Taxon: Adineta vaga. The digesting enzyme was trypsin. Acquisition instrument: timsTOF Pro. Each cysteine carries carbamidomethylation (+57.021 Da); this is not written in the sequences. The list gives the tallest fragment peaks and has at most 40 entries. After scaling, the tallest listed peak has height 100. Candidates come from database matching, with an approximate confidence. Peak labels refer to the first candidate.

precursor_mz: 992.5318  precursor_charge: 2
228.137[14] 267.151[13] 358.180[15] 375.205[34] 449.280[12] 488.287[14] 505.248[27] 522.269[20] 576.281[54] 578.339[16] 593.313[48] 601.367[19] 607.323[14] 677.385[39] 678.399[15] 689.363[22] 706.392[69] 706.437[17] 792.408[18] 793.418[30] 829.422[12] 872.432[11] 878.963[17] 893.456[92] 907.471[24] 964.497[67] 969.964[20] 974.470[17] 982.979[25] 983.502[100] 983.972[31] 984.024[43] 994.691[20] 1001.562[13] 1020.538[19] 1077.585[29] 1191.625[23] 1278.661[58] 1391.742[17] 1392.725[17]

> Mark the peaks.
y6 = 677.385; y7 = 792.408; y8 = 893.456; y9 = 964.497; y10 = 1077.585; y11 = 1191.625; y12 = 1278.661; y13 = 1391.742; y16 2+ = 878.963; b2 = 228.137; b3 = 375.205; b4 = 522.269; b5 = 593.313; b6 = 706.392; b7 = 793.418; b8 = 907.471; b9 = 1020.538; b3-NH3 = 358.180; b4-NH3 = 505.248; b5-NH3 = 576.281; b6-NH3 = 689.363; a6 = 678.399; precursor-H2O 2+ = 983.502; precursor-NH3 2+ = 984.024

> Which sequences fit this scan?
QVFFALSNLATDTQTISK [almost certain, 99%]

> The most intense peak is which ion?
The annotation at m/z 983.502 is precursor-H2O 2+, which stands for the whole peptide after loss of water.

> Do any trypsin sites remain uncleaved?
No, none.

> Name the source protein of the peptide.
Protein HID1 (EDS130_LOCUS27641, A0A814ZND1, Adineta ricciae), residues 555 to 572; number of other genes with the same peptide: 8.